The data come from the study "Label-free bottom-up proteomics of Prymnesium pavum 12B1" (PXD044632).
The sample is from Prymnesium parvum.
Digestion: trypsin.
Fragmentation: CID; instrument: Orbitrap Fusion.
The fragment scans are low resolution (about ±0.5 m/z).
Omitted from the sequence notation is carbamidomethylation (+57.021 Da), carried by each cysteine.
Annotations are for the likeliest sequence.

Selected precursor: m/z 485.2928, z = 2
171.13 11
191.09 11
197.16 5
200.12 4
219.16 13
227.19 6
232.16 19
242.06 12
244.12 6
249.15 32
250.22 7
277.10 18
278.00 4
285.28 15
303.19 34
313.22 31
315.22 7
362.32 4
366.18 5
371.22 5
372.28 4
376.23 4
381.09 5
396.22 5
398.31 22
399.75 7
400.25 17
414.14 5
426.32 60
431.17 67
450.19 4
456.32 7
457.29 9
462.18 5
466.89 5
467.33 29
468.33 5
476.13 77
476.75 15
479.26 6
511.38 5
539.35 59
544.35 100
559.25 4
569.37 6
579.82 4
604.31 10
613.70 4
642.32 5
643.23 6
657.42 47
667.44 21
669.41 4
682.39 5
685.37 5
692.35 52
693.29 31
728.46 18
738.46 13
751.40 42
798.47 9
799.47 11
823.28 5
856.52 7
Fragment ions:
171.13: b2
232.16: y2
242.06: b3
285.28: a4 or y3-H2O
303.19: y3
313.22: b4
398.31: a5
400.25: y8 2+
414.14: y4-NH3
426.32: b5
431.17: y4
476.13: parent-H2O 2+
511.38: a6
539.35: b6
544.35: y5
657.42: y6
667.44: b7
728.46: y7
738.46: b8
799.47: y8
856.52: y9
Peptide candidates:
- LGAALLQAGR	99%
Chemical formula: C42H76N14O12; Precursor mass error: -5.8 ppm; Share of listed intensity explained: 60%; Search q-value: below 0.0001; Precursor neutral mass: 968.571 Da; Order taken from the database: G9-R10